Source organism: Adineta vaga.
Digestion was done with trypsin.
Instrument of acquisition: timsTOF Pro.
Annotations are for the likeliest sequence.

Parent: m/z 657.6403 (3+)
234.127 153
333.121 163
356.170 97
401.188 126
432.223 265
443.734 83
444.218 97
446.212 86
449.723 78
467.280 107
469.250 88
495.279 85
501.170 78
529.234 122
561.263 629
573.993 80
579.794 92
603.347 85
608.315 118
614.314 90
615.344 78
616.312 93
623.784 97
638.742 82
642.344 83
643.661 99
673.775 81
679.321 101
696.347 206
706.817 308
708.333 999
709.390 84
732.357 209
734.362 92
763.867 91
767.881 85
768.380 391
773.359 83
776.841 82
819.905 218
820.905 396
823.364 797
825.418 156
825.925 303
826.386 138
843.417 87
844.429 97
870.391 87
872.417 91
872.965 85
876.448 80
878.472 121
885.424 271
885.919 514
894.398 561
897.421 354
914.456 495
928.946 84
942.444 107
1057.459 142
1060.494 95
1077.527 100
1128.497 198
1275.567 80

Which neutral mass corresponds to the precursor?
1969.899 Da, from (m/z − 1.00728) × 3.

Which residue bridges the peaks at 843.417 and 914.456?
The gap is 71.039, which matches alanine (A), residue mass 71.037.

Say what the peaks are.
y3: 432.223
y4: 561.263
y5: 708.333
y6: 823.364
y7: 894.398
y8: 1057.459
y8++: 529.234
y9: 1128.497
y10: 1275.567
y11++: 706.817
y13++: 819.905
y14++: 885.424
y15++: 942.444
b3: 333.121
b4: 446.212
b6: 696.347
b7: 843.417
b8: 914.456
b9: 1077.527
b6-NH3: 679.321
b7-H2O: 825.418
b7-NH3: 826.386
b8-NH3: 897.421
b9-NH3: 1060.494
b11-NH3++: 623.784
internal-HFA: 356.170
internal-MLIH: 495.279
y14++ 13C: 885.919

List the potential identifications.
SNMLIHFAYADFEEQR - 99%

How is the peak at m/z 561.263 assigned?
m/z 561.263: y4, the last 4 residues (EEQR), charge 1+.